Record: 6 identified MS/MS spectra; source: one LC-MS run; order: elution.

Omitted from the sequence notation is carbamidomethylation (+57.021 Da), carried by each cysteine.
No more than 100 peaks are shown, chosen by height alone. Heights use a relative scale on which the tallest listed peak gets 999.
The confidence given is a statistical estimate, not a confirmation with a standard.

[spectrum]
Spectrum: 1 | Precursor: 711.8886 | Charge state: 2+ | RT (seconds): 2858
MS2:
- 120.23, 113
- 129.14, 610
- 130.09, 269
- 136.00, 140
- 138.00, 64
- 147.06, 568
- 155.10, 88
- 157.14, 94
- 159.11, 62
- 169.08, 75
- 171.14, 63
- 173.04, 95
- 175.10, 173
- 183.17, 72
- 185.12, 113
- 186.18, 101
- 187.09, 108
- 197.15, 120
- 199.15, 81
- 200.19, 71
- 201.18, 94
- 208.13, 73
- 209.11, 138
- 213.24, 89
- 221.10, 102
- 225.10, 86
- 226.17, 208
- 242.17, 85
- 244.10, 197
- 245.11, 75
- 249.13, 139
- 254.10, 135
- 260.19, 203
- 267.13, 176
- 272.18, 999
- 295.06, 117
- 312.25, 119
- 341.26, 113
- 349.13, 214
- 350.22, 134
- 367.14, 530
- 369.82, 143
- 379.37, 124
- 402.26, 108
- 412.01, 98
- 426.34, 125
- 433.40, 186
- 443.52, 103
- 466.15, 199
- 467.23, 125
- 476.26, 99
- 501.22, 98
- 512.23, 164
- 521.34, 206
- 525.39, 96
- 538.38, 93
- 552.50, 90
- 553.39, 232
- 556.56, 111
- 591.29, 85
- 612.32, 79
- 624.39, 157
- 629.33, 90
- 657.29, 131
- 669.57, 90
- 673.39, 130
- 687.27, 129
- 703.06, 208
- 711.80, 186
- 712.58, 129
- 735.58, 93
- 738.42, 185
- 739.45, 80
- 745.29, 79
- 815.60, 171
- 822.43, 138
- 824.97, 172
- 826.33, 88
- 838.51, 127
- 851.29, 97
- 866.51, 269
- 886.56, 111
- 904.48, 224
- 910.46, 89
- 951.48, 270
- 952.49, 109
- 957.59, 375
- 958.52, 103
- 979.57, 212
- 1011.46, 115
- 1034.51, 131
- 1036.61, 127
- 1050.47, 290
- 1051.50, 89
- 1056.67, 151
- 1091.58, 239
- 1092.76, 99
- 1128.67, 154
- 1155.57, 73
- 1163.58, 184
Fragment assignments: {"129.14": "y1-H2O", "147.06": "y1", "367.14": "b3", "957.59": "y11", "349.13": "b3-H2O", "703.06": "precursor-H2O++", "260.19": "y2", "466.15": "b4", "1163.58": "b13", "815.60": "y9", "1056.67": "y12", "886.56": "y10", "402.26": "y4", "958.52": "y11 iso1", "501.22": "y5", "591.29": "b6-NH3", "242.17": "y2-H2O"}
Interpretation: DNHVAAAGSVVAALK
P(correct): 0.99
Next best: none
Modifications: none; Order not fixed by the main ion series: D1-H3, A7-V10

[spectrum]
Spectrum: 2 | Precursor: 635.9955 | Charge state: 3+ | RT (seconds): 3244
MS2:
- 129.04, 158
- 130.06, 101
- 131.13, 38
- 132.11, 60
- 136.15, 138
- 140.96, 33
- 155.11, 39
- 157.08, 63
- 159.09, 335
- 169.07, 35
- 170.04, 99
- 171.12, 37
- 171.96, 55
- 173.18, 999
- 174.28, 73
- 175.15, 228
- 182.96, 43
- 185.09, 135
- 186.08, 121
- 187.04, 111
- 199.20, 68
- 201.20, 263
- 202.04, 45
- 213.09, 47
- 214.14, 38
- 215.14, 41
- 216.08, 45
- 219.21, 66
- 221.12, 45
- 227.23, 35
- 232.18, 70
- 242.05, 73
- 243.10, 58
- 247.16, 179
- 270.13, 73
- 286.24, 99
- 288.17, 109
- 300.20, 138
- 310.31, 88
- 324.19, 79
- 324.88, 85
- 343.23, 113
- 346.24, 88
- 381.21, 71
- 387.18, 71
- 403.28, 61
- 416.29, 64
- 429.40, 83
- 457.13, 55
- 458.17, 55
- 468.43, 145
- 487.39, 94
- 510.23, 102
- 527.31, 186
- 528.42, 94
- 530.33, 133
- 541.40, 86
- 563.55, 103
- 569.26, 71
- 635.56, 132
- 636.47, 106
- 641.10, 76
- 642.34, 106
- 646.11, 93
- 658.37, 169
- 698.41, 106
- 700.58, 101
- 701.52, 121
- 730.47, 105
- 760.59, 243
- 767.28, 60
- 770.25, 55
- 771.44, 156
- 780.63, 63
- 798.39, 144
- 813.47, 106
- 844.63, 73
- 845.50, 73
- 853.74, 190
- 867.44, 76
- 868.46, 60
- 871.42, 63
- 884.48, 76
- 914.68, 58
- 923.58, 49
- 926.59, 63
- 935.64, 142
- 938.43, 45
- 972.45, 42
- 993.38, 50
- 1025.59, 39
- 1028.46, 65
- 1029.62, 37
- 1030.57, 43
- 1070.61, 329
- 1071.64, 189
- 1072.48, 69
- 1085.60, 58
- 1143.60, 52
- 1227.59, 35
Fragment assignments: {"173.18": "a2", "159.09": "immonium W", "201.20": "b2", "760.59": "y14++", "175.15": "y1", "853.74": "y15++", "527.31": "y5", "468.43": "y9++", "798.39": "y8", "935.64": "y9", "343.23": "y3", "642.34": "y6", "646.11": "y12++", "387.18": "b3", "1143.60": "y11"}
Interpretation: TVWTQFAHHGVDALPAR
P(correct): 0.99
Next best: none
Modifications: none; Order not fixed by the main ion series: T1-V2, T4-Q5, A7-H8, G10-V11, A13-L14, P15-A16

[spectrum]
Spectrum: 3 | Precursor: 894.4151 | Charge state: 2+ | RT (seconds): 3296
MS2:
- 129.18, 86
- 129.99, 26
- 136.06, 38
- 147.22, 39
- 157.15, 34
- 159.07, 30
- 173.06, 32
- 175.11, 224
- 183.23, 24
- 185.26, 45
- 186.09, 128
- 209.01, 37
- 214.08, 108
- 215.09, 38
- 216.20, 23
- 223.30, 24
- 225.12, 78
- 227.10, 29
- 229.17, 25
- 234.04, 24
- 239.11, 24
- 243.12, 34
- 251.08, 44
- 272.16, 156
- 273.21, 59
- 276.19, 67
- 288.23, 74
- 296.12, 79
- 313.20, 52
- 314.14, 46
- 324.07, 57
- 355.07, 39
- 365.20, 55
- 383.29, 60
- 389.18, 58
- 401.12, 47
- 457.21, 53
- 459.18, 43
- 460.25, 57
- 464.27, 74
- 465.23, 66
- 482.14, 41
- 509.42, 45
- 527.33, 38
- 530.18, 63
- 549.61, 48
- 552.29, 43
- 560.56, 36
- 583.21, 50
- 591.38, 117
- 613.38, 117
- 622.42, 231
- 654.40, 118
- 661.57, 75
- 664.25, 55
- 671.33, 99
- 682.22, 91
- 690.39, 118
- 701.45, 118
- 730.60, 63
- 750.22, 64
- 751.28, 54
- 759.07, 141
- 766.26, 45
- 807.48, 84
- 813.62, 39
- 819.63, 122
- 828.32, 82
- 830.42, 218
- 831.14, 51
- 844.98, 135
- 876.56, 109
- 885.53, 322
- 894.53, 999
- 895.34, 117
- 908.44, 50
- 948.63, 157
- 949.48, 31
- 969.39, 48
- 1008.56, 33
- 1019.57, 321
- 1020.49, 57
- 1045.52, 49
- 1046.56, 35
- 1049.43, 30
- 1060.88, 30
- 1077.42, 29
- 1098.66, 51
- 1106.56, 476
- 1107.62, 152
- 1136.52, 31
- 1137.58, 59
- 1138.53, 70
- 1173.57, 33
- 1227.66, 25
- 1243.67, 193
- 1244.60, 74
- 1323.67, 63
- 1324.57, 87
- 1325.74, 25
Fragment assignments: {"1106.56": "y10", "885.53": "precursor-H2O++", "1019.57": "y9", "622.42": "y11++", "175.11": "y1", "1243.67": "y11", "948.63": "y8", "272.16": "b3", "1107.62": "y10 iso1", "759.07": "y14++", "844.98": "y16++", "690.39": "y6", "701.45": "y13++", "654.40": "a7", "591.38": "y5", "682.22": "b7", "129.18": "a2", "807.48": "b16++ or y15-H2O++", "1244.60": "y11 iso1", "276.19": "y2", "389.18": "y3", "460.25": "y4", "1020.49": "y9 iso1", "664.25": "b7-H2O", "969.39": "b10", "527.33": "b6-H2O", "949.48": "y8 iso1"}
Interpretation: VGDDGTHSAEEVMALTR
P(correct): 0.99
Next best: none
Modifications: none; Order not fixed by the main ion series: G2-D3, G5-T6

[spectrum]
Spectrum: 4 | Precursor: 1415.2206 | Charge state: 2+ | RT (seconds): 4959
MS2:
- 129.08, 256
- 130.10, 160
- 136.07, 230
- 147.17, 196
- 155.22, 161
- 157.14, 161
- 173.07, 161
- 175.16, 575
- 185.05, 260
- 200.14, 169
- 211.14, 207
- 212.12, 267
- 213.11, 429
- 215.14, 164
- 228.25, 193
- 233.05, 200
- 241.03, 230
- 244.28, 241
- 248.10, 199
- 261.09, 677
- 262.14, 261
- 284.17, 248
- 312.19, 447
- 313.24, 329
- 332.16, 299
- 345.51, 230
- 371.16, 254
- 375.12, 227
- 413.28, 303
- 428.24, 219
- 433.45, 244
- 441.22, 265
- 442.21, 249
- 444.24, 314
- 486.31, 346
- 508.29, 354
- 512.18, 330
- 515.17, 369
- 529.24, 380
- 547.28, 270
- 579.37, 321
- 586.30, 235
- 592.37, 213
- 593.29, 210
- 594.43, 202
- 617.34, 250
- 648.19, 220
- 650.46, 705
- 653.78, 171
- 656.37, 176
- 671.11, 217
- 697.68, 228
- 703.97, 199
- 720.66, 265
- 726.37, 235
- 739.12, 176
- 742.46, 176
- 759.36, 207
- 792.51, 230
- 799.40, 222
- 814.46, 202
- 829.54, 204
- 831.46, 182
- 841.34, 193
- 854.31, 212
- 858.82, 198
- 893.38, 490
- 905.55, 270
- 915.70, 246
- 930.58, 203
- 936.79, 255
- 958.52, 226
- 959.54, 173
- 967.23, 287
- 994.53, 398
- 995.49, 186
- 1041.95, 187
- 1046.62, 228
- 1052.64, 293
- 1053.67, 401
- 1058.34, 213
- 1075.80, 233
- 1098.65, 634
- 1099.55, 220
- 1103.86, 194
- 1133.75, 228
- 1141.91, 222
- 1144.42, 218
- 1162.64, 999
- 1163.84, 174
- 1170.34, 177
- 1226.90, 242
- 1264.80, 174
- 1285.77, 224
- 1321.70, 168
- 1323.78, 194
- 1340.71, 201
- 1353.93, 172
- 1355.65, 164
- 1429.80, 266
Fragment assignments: {"1162.64": "y12", "650.46": "y6", "261.09": "b2", "893.38": "y9", "994.53": "y10", "529.24": "b5-H2O", "508.29": "y4", "579.37": "y5", "332.16": "b3", "547.28": "b5", "1429.80": "y15", "129.08": "y1-H2O", "759.36": "b7", "248.10": "y2", "147.17": "y1", "841.34": "b8-NH3", "995.49": "y10 iso1", "1163.84": "y12 iso1"}
Interpretation: FIATNPDVTGPSAEGPLPATGSVAAM[Oxidation]ITK
P(correct): 0.99
Next best: none
Modifications: oxidation on M26; Order not fixed by the main ion series: F1-I2, T4-N5, P6-D7, V8-E14, G15-L17, P18-A19, G21-V23, M26-I27

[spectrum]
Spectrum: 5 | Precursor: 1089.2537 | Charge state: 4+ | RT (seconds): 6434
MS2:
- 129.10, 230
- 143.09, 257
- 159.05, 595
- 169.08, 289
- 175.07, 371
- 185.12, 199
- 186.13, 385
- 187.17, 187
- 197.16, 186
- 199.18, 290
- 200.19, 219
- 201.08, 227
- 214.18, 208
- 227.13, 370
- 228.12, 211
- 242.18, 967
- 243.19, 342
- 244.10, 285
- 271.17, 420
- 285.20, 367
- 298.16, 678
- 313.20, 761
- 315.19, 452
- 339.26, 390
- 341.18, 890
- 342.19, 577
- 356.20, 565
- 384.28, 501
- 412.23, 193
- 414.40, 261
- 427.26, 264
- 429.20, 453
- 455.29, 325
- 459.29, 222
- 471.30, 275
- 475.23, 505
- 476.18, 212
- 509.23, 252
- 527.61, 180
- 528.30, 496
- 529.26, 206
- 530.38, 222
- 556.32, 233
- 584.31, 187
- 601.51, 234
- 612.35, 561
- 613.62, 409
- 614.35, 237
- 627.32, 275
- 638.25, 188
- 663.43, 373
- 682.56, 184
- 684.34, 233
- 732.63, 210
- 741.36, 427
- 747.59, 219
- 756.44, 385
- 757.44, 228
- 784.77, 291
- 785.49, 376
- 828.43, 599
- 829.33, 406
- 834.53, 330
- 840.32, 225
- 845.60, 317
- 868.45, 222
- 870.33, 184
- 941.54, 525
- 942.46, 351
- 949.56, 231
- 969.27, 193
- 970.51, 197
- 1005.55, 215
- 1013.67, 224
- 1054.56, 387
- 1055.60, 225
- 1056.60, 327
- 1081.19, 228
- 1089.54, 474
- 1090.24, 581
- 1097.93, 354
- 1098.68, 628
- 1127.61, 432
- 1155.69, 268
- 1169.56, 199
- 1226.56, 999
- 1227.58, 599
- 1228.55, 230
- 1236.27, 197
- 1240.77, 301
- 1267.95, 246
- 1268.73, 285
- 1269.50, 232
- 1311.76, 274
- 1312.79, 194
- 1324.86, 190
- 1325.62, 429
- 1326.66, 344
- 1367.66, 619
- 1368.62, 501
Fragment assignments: {"1226.56": "y11", "242.18": "b3", "313.20": "b4", "1227.58": "y11 iso1", "828.43": "y7", "159.05": "immonium W", "612.35": "y5", "941.54": "y8", "475.23": "y4", "384.28": "b5", "1325.62": "y12", "741.36": "y6", "829.33": "y7 iso1", "1054.56": "y9", "756.44": "y13++", "663.43": "y12++", "175.07": "y1", "1097.93": "y20++", "942.46": "y8 iso1", "1326.66": "y12 iso1", "834.53": "y15++", "455.29": "b6", "471.30": "y8++", "1311.76": "b13", "427.26": "a6", "556.32": "a7", "949.56": "y17++", "129.10": "b2", "1055.60": "y9 iso1", "476.18": "y4 iso1", "732.63": "y20+++", "214.18": "a3", "1169.56": "y10", "1312.79": "b13 iso1", "584.31": "b7"}
Interpretation: AGIAAAEYAQNHNFVDM[Oxidation]PENPAEMVVGWVGDILSEHGNER
P(correct): 0.95
Next best: none
Modifications: oxidation on M17; Order not fixed by the main ion series: A1-G2, Y8-N13, F14-N20, P21-E23, M24-V25, V26-G27, G37-E39

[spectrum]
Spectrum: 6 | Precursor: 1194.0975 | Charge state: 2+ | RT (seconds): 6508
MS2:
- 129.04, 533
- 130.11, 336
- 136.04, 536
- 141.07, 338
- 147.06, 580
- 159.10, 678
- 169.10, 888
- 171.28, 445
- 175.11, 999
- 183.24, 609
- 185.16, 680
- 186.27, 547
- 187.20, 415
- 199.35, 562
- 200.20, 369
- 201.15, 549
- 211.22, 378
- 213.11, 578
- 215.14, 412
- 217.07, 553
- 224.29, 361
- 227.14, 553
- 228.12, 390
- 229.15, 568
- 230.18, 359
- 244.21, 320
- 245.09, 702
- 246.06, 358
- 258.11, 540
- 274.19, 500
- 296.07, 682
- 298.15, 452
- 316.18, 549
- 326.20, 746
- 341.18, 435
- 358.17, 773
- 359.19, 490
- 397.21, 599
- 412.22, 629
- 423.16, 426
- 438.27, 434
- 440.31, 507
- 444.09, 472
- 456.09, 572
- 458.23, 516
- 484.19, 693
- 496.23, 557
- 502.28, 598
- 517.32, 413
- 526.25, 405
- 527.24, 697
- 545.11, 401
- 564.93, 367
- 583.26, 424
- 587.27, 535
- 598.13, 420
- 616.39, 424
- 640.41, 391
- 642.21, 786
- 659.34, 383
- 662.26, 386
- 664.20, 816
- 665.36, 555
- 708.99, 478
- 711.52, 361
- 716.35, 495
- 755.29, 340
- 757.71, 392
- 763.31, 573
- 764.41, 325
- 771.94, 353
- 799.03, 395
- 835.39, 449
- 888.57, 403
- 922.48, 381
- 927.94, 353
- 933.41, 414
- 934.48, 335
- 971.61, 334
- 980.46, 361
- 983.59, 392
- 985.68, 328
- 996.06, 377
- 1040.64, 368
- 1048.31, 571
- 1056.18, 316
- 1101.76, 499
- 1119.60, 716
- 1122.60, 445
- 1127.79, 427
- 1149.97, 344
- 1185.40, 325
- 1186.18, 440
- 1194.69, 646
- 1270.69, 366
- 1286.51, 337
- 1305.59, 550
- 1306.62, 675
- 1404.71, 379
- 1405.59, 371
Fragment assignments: {"175.11": "y1", "664.20": "y6", "326.20": "b3", "1119.60": "y11", "159.10": "immonium W", "397.21": "b4", "763.31": "y7", "229.15": "b2", "1305.59": "y12", "201.15": "a2", "298.15": "a3", "933.41": "y9", "517.32": "y5", "983.59": "b10", "1404.71": "y13", "996.06": "y19++", "1405.59": "y13 iso1", "755.29": "b8", "1185.40": "precursor-H2O++", "764.41": "y7 iso1"}
Interpretation: DLPAATGEDIVWADAVVFGSPTR
P(correct): 0.99
Next best: none
Modifications: none; Order not fixed by the main ion series: D1-L2, A5-E8, D9-I10, A13-D14, A15-V16, G19-T22

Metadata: Sample species: Mycolicibacterium smegmatis. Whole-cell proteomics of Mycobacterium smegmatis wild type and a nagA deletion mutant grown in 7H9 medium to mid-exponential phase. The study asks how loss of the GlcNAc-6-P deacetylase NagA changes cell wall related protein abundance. Recorded for this sample: material: whole cells; medium: Middlebrook 7H9; time: mid-exponential phase (OD600 0.8); genotype: nagA deletion mutant. The proteins were cleaved with trypsin. The instrument was Orbitrap Fusion. Expect fragment mass errors of up to 0.5 m/z.